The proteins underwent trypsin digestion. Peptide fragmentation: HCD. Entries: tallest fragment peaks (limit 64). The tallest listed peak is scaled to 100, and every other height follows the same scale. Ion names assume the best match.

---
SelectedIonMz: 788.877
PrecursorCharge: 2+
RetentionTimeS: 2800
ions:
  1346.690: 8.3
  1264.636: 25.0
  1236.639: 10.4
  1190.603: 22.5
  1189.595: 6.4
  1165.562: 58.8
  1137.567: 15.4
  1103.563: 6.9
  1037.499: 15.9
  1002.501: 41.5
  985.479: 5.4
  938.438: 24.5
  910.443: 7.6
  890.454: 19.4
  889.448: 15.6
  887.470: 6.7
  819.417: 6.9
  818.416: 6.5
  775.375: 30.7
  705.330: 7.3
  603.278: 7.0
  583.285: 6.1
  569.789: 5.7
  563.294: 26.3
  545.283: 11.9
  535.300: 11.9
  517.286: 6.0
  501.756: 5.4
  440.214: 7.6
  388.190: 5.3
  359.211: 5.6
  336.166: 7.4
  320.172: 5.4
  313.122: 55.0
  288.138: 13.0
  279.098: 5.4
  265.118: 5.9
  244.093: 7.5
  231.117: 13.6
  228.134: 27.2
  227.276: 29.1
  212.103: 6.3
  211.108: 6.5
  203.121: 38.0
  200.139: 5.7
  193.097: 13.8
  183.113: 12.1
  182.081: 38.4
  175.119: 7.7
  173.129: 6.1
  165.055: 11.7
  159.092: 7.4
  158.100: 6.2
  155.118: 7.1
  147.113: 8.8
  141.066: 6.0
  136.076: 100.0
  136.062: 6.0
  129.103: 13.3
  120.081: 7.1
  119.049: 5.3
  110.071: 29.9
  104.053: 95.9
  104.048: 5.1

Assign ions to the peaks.
- 182.081: y1
- 313.122: y2
- 228.134: b2
- 563.294: b5
- 887.470: b8
- 1002.501: b9
- 501.756: b9^2
- 1165.562: b10
- 583.285: b10^2
- 1264.636: b11
- 211.108: b2-17
- 545.283: b5-18
- 985.479: b9-17
- 200.139: a2
- 535.300: a5
- 1137.567: a10
- 1236.639: a11
- 203.121: internal-VM-28
- 212.103: internal-NP
- 231.117: internal-VM
- 279.098: internal-DY
- 336.166: internal-PTH
- 440.214: internal-PNID
- 603.278: internal-PNIDY
- 104.053: immonium M
- 110.071: immonium H
- 136.076: immonium Y

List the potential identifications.
LNPTHPNIDYVMY, 0.99